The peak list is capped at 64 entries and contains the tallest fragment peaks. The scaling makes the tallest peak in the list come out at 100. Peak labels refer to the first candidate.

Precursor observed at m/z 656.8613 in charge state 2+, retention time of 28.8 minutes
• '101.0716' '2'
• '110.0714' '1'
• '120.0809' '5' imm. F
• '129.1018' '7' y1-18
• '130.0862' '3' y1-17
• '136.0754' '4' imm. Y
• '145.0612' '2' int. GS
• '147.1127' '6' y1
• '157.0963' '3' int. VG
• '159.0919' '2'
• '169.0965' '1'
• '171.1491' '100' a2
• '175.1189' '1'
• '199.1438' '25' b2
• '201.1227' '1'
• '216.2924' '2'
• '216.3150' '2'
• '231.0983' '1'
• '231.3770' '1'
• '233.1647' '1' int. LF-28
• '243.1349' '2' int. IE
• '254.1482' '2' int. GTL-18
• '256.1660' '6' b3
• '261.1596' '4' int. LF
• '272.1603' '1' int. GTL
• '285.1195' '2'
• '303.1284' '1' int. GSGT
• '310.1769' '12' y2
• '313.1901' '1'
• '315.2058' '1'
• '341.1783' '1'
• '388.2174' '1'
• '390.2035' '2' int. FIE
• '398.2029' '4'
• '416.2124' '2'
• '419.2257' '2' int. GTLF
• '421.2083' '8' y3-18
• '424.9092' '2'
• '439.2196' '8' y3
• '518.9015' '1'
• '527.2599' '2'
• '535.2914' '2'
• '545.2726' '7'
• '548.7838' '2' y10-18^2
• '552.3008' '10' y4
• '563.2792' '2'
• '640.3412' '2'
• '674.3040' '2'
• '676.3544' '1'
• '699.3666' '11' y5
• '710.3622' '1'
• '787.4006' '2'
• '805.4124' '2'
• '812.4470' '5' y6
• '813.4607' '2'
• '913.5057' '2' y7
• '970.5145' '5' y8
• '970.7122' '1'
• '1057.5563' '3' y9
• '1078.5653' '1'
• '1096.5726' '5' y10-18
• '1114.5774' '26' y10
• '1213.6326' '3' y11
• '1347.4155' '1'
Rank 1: VVGSGTLFIEYK (0.99)
Elemental formula: C62H97N13O18; Precursor mass error: +0.5 ppm; Intensity explained: 81%; Cleavages seen: 11 of 11; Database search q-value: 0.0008; Source protein: Glucosamine 6-phosphate N-acetyltransferase (H312_03220, A0A059EWV6); Residues: 60-71; Organism: Anncaliia algerae; Neutral mass: 1311.708 Da; Residues whose order the peaks leave open: none

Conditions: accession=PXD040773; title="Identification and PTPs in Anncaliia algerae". The sample under study is from Anncaliia algerae. Conditions of this sample: material: purified polar tubes from germinated spores; extract: total extract: 2.5% SDS with 100 mM DTT. The proteins had been digested by trypsin. Data were collected with HCD fragmentation on Q Exactive HF.